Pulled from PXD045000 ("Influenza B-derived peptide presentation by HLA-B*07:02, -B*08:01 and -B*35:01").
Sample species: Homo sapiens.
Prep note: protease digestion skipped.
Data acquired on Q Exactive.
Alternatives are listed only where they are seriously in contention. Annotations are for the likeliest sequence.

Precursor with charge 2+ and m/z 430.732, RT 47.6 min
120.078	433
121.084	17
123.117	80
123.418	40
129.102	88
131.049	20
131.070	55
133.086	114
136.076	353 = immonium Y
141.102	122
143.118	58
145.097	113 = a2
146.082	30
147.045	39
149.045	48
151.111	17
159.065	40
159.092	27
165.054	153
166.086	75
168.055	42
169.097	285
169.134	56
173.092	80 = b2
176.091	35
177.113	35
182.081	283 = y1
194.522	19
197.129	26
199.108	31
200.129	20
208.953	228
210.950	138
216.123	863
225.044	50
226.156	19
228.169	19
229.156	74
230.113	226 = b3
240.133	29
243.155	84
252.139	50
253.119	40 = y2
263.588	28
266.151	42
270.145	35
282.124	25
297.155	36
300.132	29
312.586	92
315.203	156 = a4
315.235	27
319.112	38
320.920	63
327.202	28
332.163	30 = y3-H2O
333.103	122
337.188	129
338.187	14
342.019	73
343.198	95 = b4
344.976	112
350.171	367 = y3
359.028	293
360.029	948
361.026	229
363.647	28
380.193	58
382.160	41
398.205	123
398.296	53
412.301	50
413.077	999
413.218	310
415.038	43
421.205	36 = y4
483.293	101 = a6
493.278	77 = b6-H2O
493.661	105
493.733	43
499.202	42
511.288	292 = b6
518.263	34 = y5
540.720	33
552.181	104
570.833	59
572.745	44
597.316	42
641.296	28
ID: TAGIPAPAY (prob. 0.99)
Mods: none
Calculated monoisotopic mass: 859.4440 Da
Explained intensity: 22%
Bonds covered: 7 of 8
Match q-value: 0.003
Protein's organism: Homo sapiens